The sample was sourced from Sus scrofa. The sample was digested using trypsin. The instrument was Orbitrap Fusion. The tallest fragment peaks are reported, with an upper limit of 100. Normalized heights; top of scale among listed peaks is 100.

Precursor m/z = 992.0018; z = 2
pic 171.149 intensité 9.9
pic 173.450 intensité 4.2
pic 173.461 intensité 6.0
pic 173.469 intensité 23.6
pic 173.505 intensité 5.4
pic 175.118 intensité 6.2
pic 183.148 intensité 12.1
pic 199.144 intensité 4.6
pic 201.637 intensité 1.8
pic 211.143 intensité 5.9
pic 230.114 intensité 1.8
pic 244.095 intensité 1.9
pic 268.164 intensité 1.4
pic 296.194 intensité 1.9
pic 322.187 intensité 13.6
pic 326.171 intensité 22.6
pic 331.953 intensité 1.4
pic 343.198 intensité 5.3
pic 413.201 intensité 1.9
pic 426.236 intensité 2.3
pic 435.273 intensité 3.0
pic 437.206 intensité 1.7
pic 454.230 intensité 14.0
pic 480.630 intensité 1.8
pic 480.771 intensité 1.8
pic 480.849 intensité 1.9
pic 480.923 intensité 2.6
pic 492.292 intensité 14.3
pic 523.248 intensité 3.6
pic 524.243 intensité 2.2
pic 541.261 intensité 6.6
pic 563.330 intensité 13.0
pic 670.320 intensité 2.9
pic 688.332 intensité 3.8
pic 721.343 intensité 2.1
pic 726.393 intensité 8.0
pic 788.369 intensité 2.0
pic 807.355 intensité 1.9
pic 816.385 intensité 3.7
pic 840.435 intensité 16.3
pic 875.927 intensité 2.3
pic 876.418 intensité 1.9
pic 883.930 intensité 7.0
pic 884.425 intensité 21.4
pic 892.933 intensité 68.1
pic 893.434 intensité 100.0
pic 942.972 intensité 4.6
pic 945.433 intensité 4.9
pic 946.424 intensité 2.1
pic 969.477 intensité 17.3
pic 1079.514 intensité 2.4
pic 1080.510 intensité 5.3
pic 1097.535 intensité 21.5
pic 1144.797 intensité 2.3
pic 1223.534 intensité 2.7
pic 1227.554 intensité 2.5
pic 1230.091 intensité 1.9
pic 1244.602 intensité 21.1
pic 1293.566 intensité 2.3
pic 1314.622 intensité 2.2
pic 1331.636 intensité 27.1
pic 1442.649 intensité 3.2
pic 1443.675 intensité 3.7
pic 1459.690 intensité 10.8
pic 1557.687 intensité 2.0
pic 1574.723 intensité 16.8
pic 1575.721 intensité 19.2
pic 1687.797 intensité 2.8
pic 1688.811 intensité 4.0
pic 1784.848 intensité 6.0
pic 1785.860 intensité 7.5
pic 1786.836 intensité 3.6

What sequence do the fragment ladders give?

The precursor's neutral mass is 1981.989 Da, given m/z 992.0018 and charge 2+.

From a start of water plus a proton (19.018), the y ions read from the C-terminal end:
y1 175.118: +156.100 = R
y2 322.187: +147.069 = F
y3 435.273: +113.086 = L/I
y4 492.292: +57.019 = G
y5 563.330: +71.038 = A
y6 726.393: +163.063 = Y
y7 840.435: +114.042 = N
y8 969.477: +129.042 = E
y9 1097.535: +128.058 = Q
y10 1244.602: +147.067 = F
y11 1331.636: +87.034 = S
y12 1459.690: +128.054 = Q
y13 1574.723: +115.033 = D
y14 1687.797: +113.074 = L/I
y15 1784.848: +97.051 = P
What remains between the final y ion and the whole peptide (MH+)? 198.15 = maybe V + V

b series, N-terminal end first, starting from the mass of a proton (1.007):
b2 199.144: +198.137 = maybe V + V
b3 296.194: +97.050 = P

Combined: (198.137 Da)PLDQSFQENYAGLFR. These steps give only the mass of each gap. Any L could be I.

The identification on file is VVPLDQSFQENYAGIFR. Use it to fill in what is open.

198.137: VV, 198.137 by calculation
Peptide mass: 1981.990 Da (calculated).

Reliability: 0.99
Identified fragments: 171.149: a2, 175.118: y1, 183.148: int PL-CO, 199.144: b2, 211.143: int PL, 296.194: b3, 322.187: y2, 326.171: int PLD, 435.273: y3, 454.230: int PLDQ, 492.292: y4, 541.261: int PLDQS, 563.330: y5, 688.332: int PLDQSF, 721.343: y12-H2O(2+), 726.393: y6, 840.435: y7, 883.930: y15-H2O(2+), 884.425: y15-NH3(2+), 892.933: y15(2+), 893.434: y15(2+) isotope, 969.477: y8, 1080.510: y9-NH3, 1097.535: y9, 1244.602: y10, 1331.636: y11, 1459.690: y12, 1557.687: y13-NH3, 1574.723: y13, 1575.721: y13 isotope, 1687.797: y14, 1688.811: y14 isotope, 1784.848: y15, 1785.860: y15 isotope